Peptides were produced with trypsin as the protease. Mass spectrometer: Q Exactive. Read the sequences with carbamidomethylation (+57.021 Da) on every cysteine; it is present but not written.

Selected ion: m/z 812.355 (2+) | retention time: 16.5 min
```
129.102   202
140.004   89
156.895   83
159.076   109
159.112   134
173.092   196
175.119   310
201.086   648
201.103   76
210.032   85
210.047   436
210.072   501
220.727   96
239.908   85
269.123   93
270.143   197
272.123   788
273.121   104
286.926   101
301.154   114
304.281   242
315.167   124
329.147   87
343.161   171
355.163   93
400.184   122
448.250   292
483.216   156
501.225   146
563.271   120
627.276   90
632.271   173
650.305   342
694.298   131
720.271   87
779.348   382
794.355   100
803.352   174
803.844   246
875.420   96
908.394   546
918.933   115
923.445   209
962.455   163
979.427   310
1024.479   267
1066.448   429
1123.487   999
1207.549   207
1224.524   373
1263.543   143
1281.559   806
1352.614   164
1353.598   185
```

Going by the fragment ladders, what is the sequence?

The precursor appears at m/z 812.355 with charge 2+; its neutral mass is 1622.695 Da.

With water plus a proton (19.018) as the starting point, the y ladder from the C-terminus reads:
y1 175.119: +156.101 = R
y ion 448.250: +273.131 = tentatively C(+57.02) + L/I, or S + W, order unknown
y ion 563.271: +115.021 = D
y ion 650.305: +87.034 = S
y ion 779.348: +129.043 = E
y ion 908.394: +129.046 = E
y ion 979.427: +71.033 = A
y ion 1066.448: +87.021 = S
y ion 1123.487: +57.039 = G
y ion 1224.524: +101.037 = T
y ion 1281.559: +57.035 = G
y ion 1352.614: +71.055 = A
Step from the last y ion to MH+: 271.09 = a gap (residues unknown)

We read the b series from the N-terminus, starting from a proton (1.007):
b2 201.086: +200.079 = tentatively A + E, order unknown
b3 272.123: +71.037 = A
b4 343.161: +71.038 = A
b5 400.184: +57.023 = G
b6 501.225: +101.041 = T

From these steps alone: [200.079]AAGTGSAEESD[273.131]R.

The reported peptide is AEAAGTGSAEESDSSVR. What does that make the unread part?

- AE: calculated 200.080, observed 200.079
- SSV: calculated 273.132, observed 273.131
Calculated mass 1622.702 Da; observed 1622.695 Da.

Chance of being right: 0.99
Fragment matches: 175.119 -> y1, 448.250 -> y4, 563.271 -> y5, 650.305 -> y6, 779.348 -> y7, 908.394 -> y8, 979.427 -> y9, 1066.448 -> y10, 1123.487 -> y11, 1224.524 -> y12, 1281.559 -> y13, 1352.614 -> y14, 201.086 -> b2, 272.123 -> b3, 343.161 -> b4, 400.184 -> b5, 501.225 -> b6, 1263.543 -> y13-H2O, 632.271 -> y13-H2O++, 483.216 -> b6-H2O, 627.276 -> b8-H2O, 173.092 -> a2, 315.167 -> a4, 803.352 -> prec-H2O++, 803.844 -> prec-NH3++, 159.076 -> int GT, 329.147 -> int EAAG